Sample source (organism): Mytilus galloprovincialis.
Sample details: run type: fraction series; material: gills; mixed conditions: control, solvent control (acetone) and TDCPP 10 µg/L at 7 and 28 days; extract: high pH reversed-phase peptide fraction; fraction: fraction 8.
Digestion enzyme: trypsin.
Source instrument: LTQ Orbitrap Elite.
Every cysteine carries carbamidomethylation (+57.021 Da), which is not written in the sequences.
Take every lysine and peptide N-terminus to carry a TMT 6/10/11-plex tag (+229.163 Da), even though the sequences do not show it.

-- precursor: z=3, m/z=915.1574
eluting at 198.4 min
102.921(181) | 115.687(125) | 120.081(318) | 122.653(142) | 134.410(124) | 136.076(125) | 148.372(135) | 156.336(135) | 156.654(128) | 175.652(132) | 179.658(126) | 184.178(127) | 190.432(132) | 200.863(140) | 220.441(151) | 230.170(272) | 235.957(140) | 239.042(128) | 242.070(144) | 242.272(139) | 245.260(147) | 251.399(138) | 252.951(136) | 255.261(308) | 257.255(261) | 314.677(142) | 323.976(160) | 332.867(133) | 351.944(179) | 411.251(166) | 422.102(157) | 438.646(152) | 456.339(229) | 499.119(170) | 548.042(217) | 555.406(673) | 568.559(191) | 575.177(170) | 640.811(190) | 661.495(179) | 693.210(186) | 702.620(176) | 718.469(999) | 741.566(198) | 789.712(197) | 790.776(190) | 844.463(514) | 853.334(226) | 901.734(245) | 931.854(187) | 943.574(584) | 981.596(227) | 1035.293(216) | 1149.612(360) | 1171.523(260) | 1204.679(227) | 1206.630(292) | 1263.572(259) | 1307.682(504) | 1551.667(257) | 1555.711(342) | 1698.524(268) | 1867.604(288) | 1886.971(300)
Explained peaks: 844.463 = y6, 1149.612 = y9, 1206.630 = y10, 1307.682 = y11, 456.339 = b2, 555.406 = b3, 718.469 = b4, 943.574 = b7, 1204.679 = b9, 120.081 = F immonium, 136.076 = Y immonium, 230.170 = tag ion
Peptide candidates:
  LLVYPGAFNMTTGPAHWELLQR, 0.90
Mass error: -0.5 ppm
Explained intensity: 35%
Backbone bonds with an ion: 9 of 21
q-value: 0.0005
Protein match: omega-amidase (MGAL_10B002914, A0A8B6EJM8)
Location: 171-192
Observed mass: 2742.450 Da